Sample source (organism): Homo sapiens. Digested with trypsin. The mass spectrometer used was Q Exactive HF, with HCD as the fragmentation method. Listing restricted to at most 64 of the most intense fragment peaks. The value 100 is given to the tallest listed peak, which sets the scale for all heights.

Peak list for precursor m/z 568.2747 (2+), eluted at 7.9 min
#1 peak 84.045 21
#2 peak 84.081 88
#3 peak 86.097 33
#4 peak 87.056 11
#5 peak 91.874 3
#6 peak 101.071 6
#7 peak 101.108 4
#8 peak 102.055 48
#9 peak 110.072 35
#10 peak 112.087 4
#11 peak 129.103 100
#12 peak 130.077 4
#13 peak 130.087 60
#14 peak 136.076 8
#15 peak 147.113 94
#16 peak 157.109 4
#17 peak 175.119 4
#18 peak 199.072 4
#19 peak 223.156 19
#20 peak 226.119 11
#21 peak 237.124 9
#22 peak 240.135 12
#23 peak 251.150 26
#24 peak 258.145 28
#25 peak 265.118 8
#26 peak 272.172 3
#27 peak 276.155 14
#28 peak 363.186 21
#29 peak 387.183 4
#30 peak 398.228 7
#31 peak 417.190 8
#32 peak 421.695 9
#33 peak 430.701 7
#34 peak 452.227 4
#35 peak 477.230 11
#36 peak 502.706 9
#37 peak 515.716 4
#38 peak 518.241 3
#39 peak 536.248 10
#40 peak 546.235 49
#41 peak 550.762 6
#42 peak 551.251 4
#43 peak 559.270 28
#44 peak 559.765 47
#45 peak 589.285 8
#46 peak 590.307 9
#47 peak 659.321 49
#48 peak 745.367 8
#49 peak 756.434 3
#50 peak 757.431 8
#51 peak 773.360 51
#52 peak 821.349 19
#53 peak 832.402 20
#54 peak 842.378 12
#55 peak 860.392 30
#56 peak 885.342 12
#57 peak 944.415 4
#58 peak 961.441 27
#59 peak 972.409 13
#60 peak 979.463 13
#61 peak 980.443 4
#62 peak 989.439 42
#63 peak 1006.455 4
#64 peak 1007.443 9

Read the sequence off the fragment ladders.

The precursor m/z of 568.2747 at charge 2+ translates to a neutral mass of 1134.535 Da.

Beginning at water plus a proton (19.018), read the y ions from the C-terminus:
y1 147.113: +128.095 = K
y2 276.155: +129.042 = E
y3 363.186: +87.031 = S
y4 477.230: +114.044 = N
y5 590.307: +113.077 = L/I
Step from the last y ion to MH+: 545.24 = an unassigned stretch

The b-ion series, read from the N-terminus, with a start of 1.007 (one proton):
b(n) 417.190: +416.183 = an unassigned stretch
b(n) 546.235: +129.045 = E
b(n) 659.321: +113.086 = L/I
b(n) 773.360: +114.039 = N
b(n) 860.392: +87.032 = S
b(n) 989.439: +129.047 = E
Subtract the last b ion from the whole peptide (MH+, less water): 128.09 = K

From these steps alone: <gap 416.183>ELNSEK. Read L as L or I.

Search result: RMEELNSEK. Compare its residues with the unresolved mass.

416.183: RME, 416.184 by calculation
The peptide's calculated mass is 1134.534 Da.

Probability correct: 99%
What each peak is:
| m/z | ion |
|---|---|
| 84.045 | imm. E-H2O |
| 84.081 | imm. K-NH3 |
| 86.097 | imm. L/I |
| 87.056 | imm. N |
| 101.108 | imm. K |
| 102.055 | imm. E |
| 112.087 | imm. R-NH3 |
| 129.103 | y1-H2O |
| 130.087 | y1-NH3 |
| 147.113 | y1 |
| 258.145 | y2-H2O |
| 276.155 | y2 |
| 363.186 | y3 |
| 387.183 | b6++ |
| 417.190 | b3 |
| 421.695 | b7-H2O++ |
| 430.701 | b7++ |
| 477.230 | y4 |
| 518.241 | a4 |
| 546.235 | b4 |
| 559.270 | precursor-H2O++ |
| 559.765 | precursor-NH3++ |
| 590.307 | y5 |
| 659.321 | b5 |
| 745.367 | a6 |
| 773.360 | b6 |
| 832.402 | a7 |
| 842.378 | b7-H2O |
| 860.392 | b7 |
| 961.441 | y8-H2O |
| 972.409 | b8-NH3 |
| 989.439 | b8 |